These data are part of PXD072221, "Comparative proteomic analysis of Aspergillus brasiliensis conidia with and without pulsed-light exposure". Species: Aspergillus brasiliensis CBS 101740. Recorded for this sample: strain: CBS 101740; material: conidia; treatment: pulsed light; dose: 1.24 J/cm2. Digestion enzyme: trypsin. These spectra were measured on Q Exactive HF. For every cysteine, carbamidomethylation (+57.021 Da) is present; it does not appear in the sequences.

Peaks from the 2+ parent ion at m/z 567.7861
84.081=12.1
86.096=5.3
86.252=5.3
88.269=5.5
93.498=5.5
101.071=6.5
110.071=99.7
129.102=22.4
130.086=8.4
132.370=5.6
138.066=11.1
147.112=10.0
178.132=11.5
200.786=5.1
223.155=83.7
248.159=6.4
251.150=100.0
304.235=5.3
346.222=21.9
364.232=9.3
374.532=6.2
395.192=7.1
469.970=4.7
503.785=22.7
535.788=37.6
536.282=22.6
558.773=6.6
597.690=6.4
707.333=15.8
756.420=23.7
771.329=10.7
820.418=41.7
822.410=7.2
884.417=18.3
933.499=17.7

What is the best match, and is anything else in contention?
HLITM(ox)QM(ox)TK
Match confidence: high
Competing matches: -

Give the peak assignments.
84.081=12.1 imm K-NH3
86.096=5.3 imm L/I
86.252=5.3 none
88.269=5.5 none
93.498=5.5 none
101.071=6.5 imm Q
110.071=99.7 imm H
129.102=22.4 y1-H2O+
130.086=8.4 y1-NH3+
132.370=5.6 none
138.066=11.1 none
147.112=10.0 y1+
178.132=11.5 none
200.786=5.1 none
223.155=83.7 a2+
248.159=6.4 y2+
251.150=100.0 b2+
304.235=5.3 none
346.222=21.9 b3-H2O+
364.232=9.3 b3+
374.532=6.2 none
395.192=7.1 y3+
469.970=4.7 none
503.785=22.7 none
535.788=37.6 p-CH4SO++
536.282=22.6 none
558.773=6.6 p-H2O++
597.690=6.4 none
707.333=15.8 y6-CH4SO+
756.420=23.7 none
771.329=10.7 y6+
820.418=41.7 y7-CH4SO+
822.410=7.2 none
884.417=18.3 y7+
933.499=17.7 y8-CH4SO+

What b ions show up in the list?
b2 and b3.

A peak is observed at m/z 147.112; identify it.
The annotation at m/z 147.112 is y1+, which stands for the last residue (K), charge 1+.